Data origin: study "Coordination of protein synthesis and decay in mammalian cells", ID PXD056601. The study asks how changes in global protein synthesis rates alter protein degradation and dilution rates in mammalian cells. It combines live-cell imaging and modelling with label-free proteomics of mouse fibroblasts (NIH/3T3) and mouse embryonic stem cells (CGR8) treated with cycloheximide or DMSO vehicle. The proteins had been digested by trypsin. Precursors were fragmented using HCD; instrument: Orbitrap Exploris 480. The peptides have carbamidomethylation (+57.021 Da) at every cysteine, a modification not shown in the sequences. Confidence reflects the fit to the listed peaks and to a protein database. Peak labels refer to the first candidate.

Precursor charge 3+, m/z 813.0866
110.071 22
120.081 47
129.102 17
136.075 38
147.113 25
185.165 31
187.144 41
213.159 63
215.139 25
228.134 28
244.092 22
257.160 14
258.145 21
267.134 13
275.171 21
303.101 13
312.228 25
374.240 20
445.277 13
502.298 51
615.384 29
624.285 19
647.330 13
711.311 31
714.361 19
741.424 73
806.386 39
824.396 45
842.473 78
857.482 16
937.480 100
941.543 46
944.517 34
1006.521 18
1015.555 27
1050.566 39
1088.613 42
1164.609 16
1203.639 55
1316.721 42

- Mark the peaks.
  147.11 -> y1 +K, 275.17 -> y2 +Q, 374.24 -> y3 +V, 445.28 -> y4 +A, 502.30 -> y5 +G, 615.38 -> y6 +L, 857.48 -> y8 +NQ, 944.52 -> y9 +S, 1015.56 -> y10 +A, 303.10 -> b2 +[Acetyl]-ME, 624.29 -> b5 +LAH, 711.31 -> b6 +S, 824.40 -> b7 +L, 937.48 -> b8 +L, 1050.57 -> b9 +L, 1164.61 -> b10 +N, 647.33 -> b11(2+) +E, 129.10 -> y1-H2O, 257.16 -> y2-H2O, 258.15 -> y2-NH3, 806.39 -> b7-H2O, 228.13 -> int(LN), 244.09 -> int(NE), 110.07 -> immonium H

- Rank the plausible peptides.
  [Acetyl]-MELAHSLLLNEEASNQLGAVQK (0.99)

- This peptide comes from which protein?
  HEAT repeat-containing protein 5A (Heatr5a, Q5PRF0), residues 1 to 22.

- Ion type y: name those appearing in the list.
  y1, y2, y3, y4, y5, y6, y8, y9 and y10.

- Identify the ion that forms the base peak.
  m/z 937.480, ion b8, the first 8 residues (MELAHSLL), charge 1+.

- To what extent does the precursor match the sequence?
  Taking 813.0846 as the calculated m/z, the error equals +2.5 ppm.